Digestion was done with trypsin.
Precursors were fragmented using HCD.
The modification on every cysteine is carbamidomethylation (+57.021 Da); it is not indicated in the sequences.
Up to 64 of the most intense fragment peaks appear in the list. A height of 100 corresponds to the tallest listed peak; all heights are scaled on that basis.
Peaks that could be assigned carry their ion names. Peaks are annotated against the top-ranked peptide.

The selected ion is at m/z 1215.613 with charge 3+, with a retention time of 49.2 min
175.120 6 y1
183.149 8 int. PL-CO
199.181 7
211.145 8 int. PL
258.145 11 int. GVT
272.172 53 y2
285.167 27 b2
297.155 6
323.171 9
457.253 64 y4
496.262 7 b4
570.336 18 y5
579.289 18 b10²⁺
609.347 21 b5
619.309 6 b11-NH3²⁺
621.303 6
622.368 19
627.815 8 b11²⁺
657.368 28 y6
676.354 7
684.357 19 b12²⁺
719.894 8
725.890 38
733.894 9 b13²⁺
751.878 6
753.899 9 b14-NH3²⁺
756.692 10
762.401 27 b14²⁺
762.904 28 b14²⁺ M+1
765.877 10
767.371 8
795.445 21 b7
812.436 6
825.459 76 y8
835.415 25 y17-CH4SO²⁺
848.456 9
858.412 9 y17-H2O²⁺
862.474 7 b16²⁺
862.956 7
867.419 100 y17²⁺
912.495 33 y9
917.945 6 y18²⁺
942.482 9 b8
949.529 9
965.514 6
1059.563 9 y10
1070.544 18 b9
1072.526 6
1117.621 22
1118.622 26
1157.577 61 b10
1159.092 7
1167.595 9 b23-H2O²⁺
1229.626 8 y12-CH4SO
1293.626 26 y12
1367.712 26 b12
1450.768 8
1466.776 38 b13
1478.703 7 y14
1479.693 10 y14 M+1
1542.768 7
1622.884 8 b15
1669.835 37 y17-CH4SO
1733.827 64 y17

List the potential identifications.
RQPNISVM(ox)QSPLVGVTSTPGTGQSM(ox)FSPASIGQPR [99%]

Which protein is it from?
Nucleoporin NUP35 (NUP35, Q8NFH5, Homo sapiens), residues 112 to 146.

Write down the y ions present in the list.
y1, y2, y4, y5, y6, y8, y9, y10, y12, y14, y17 and y18.

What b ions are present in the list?
b2, b4, b5, b7, b8, b9, b10, b11, b12, b13, b14, b15 and b16.

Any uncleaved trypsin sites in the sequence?
1 (after R1).